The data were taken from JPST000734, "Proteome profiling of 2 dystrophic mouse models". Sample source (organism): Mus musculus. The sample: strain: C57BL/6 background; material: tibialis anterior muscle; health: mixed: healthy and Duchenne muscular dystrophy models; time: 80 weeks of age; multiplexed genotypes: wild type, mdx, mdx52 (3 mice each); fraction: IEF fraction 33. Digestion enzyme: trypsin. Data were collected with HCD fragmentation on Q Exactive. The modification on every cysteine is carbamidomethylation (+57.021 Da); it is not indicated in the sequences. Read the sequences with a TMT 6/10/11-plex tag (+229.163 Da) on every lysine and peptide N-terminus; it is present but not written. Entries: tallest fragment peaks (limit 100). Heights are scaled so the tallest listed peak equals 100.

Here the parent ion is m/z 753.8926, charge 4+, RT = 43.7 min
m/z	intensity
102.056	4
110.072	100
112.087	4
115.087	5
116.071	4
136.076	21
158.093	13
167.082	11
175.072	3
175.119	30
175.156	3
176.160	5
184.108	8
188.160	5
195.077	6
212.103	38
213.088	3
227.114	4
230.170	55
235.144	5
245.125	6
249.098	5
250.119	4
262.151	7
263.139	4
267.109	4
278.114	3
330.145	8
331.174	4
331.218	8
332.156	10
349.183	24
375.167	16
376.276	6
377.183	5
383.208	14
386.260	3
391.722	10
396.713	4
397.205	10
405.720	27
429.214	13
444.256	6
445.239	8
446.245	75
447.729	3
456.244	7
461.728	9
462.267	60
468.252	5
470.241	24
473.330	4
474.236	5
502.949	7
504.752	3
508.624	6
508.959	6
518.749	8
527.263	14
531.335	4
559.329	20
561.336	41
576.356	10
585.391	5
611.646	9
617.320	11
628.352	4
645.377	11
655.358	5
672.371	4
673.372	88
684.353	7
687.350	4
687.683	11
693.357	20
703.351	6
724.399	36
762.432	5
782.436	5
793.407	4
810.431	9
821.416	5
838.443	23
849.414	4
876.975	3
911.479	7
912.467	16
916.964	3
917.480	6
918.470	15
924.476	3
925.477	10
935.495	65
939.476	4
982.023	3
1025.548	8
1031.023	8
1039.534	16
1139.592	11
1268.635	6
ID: TDLNHENLKGGDD[-18.0106]LDPNYVLSSR, probability 0.60; alternatively TDLNHENLKGGD[-18.0106]DLDPNYVLSSR, probability 0.25
Marked peaks for the leading candidate:
| m/z | ion |
|---|---|
| 175.119 | y1 |
| 262.151 | y2 |
| 349.183 | y3 |
| 462.267 | y4 |
| 561.336 | y5 |
| 724.399 | y6 |
| 838.443 | y7 |
| 935.495 | y8 |
| 468.252 | y8²⁺ |
| 331.218 | b1 |
| 446.245 | b2 |
| 559.329 | b3 |
| 673.372 | b4 |
| 810.431 | b5 |
| 405.720 | b5²⁺ |
| 939.476 | b6 |
| 470.241 | b6²⁺ |
| 527.263 | b7²⁺ |
| 762.432 | b9²⁺ |
| 508.624 | b9³⁺ |
| 876.975 | b12²⁺ |
| 925.477 | b13²⁺ |
| 617.320 | b13³⁺ |
| 982.023 | b14²⁺ |
| 1039.534 | b15²⁺ |
| 693.357 | b15³⁺ |
| 158.093 | y1-NH3 |
| 245.125 | y2-NH3 |
| 331.174 | y3-H2O |
| 332.156 | y3-NH3 |
| 444.256 | y4-H2O |
| 445.239 | y4-NH3 |
| 821.416 | y7-NH3 |
| 917.480 | y8-H2O |
| 918.470 | y8-NH3 |
| 655.358 | b4-H2O |
| 793.407 | b5-NH3 |
| 396.713 | b5-H2O²⁺ |
| 397.205 | b5-NH3²⁺ |
| 461.728 | b6-NH3²⁺ |
| 518.749 | b7-NH3²⁺ |
| 782.436 | b10-NH3²⁺ |
| 916.964 | b13-NH3²⁺ |
| 1031.023 | b15-NH3²⁺ |
| 531.335 | a3 |
| 645.377 | a4 |
| 911.479 | a6 |
| 175.072 | SS internal |
| 184.108 | PN-CO internal |
| 212.103 | PN internal |
| 213.088 | DP internal |
| 235.144 | YV-CO internal |
| 249.098 | HE-H2O internal |
| 250.119 | NY-CO internal |
| 263.139 | YV internal |
| 267.109 | HE internal |
| 278.114 | NY internal |
| 375.167 | PNY internal |
| 377.183 | NYV internal |
| 474.236 | PNYV internal |
| 585.391 | NLK internal |
| 102.056 | imm. E |
| 110.072 | imm. H |
| 112.087 | imm. R-NH3 |
| 136.076 | imm. Y |
| 230.170 | intact tag |
| 508.959 | b9³⁺ iso1 |